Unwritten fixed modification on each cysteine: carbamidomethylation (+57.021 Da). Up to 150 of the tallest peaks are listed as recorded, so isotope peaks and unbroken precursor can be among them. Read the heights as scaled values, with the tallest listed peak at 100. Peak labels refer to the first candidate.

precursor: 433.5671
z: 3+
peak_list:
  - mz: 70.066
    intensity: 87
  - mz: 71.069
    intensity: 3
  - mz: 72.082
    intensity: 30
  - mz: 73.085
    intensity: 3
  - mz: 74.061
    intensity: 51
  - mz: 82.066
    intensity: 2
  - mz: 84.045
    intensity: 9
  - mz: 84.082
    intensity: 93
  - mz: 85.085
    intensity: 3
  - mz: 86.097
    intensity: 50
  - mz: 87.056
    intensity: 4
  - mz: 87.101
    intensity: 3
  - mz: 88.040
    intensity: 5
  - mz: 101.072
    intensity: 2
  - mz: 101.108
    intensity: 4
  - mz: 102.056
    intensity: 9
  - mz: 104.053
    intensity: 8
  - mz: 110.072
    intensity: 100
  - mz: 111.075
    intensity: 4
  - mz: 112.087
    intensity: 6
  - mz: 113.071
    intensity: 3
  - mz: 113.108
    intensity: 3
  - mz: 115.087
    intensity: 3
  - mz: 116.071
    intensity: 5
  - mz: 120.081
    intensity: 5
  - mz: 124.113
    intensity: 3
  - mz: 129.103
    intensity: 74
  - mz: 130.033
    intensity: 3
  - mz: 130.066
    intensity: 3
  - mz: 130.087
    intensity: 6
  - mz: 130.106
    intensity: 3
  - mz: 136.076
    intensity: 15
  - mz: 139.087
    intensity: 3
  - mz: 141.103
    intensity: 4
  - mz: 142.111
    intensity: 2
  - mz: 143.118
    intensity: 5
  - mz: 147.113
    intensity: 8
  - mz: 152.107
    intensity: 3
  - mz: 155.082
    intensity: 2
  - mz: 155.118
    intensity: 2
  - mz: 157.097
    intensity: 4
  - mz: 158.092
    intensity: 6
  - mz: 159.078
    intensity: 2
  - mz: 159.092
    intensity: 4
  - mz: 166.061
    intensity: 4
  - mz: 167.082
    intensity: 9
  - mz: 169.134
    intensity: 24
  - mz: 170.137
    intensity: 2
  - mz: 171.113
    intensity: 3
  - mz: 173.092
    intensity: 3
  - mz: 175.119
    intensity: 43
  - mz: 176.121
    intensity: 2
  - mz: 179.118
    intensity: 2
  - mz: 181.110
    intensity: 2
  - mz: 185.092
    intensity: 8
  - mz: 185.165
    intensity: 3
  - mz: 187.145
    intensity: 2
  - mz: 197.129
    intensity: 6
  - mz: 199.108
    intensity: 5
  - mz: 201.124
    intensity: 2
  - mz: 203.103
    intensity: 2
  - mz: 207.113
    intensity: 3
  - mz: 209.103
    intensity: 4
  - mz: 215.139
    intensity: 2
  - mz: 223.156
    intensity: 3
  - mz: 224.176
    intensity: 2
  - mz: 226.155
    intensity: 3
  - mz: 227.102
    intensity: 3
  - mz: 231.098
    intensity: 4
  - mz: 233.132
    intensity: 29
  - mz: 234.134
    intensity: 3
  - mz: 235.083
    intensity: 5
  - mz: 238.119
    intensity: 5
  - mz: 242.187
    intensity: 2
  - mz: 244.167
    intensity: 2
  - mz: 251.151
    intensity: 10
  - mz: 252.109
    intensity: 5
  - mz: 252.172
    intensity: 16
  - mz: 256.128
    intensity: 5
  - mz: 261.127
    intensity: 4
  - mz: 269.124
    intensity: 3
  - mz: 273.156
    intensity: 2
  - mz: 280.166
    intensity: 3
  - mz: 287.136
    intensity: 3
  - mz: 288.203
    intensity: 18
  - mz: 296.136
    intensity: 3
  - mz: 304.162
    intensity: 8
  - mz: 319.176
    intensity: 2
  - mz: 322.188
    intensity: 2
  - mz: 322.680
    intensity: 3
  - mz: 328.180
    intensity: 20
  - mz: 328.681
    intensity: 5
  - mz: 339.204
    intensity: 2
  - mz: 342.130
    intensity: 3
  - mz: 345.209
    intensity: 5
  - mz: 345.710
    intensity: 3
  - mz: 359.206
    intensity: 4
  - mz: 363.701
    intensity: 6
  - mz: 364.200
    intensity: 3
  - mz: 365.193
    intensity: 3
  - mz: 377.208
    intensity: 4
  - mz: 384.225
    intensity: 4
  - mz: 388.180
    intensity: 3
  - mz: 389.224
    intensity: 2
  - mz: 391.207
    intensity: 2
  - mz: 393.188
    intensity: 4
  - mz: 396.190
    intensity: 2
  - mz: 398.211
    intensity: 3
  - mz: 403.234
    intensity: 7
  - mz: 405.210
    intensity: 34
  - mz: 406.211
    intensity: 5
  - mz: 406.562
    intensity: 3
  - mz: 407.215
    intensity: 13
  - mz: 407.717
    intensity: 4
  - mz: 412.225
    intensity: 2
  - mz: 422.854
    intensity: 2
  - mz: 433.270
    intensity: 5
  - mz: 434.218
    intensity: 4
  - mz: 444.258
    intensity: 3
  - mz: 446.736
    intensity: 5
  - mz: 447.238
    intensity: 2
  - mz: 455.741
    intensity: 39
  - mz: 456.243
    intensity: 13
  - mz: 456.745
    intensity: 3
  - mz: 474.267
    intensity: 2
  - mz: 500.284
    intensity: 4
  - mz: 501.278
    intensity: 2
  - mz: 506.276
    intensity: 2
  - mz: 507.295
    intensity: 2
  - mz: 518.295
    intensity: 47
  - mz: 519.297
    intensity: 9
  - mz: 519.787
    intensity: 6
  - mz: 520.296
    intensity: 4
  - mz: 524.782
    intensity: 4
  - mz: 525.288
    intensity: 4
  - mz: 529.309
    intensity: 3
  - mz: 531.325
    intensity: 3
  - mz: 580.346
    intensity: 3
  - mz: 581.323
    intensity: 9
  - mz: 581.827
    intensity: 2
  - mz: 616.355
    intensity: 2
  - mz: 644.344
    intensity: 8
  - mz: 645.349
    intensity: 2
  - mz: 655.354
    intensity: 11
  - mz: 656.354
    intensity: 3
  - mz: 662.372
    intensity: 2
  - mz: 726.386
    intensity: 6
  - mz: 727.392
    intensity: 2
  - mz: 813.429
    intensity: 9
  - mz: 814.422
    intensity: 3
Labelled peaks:
175.119 y(1) +R
304.162 y(2) +E
405.210 y(3) +T
518.295 y(4) +L
655.354 y(5) +H
328.180 y(5)^2
726.386 y(6) +A
363.701 y(6)^2
813.429 y(7) +S
407.215 y(7)^2
455.741 y(8)^2 +P
519.787 y(9)^2 +K
261.127 b(2) +M(+15.99)L
389.224 b(3) +K
644.344 b(6) +PSA
391.207 b(7)^2 +H
158.092 y(1)-NH3
287.136 y(2)-NH3
388.180 y(3)-NH3
500.284 y(4)-H2O
319.176 y(5)-H2O^2
398.211 y(7)-H2O^2
446.736 y(8)-H2O^2
197.129 b(2)-CH4SO
580.346 b(6)-CH4SO
233.132 a(2)
616.355 a(6)
157.097 int. PS-CO
159.078 int. SA
167.082 int. PS-H2O
181.110 int. AH-CO
185.092 int. PS
187.145 int. LT-CO
203.103 int. TE-CO
209.103 int. AH
215.139 int. LT
223.156 int. HL-CO
226.155 int. KP
231.098 int. TE
238.119 int. PSA-H2O
242.187 int. LK
251.151 int. HL
256.128 int. PSA
296.136 int. SAH
322.188 int. AHL
384.225 int. KPSA
393.188 int. PSAH
506.276 int. PSAHL
70.066 immonium P
74.061 immonium T
84.045 immonium E-H2O
84.082 immonium K-NH3
86.097 immonium L/I
101.108 immonium K
102.056 immonium E
104.053 immonium M
110.072 immonium H
112.087 immonium R-NH3
71.069 immonium P iso1
85.085 immonium K-NH3 iso1
87.101 immonium L/I iso1
111.075 immonium H iso1
176.121 y(1) iso1
234.134 a(2) iso1
328.681 y(5)^2 iso1
364.200 y(6)^2 iso1
406.211 y(3) iso1
407.717 y(7)^2 iso1
447.238 y(8)-H2O^2 iso1
456.243 y(8)^2 iso1
456.745 y(8)^2 iso2
519.297 y(4) iso1
520.296 y(9)^2 iso1
645.349 b(6) iso1
656.354 y(5) iso1
727.392 y(6) iso1
814.422 y(7) iso1
ID: M(+15.99)LKPSAHLTER (prob. 99%)
PTMs: oxidation on M1; Calculated monoisotopic mass: 1297.6813 Da; Precursor error: -1.4 ppm; Intensity explained: 69%; Measured neutral mass: 1297.679 Da; Stretches of unproven order: M1-L2

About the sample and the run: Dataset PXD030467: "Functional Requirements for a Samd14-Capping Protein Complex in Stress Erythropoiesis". Sample details: organism: Mus musculus; material: G1E-ΔEnh cells, anti-HA pulldown. The peptides were measured on Q Exactive.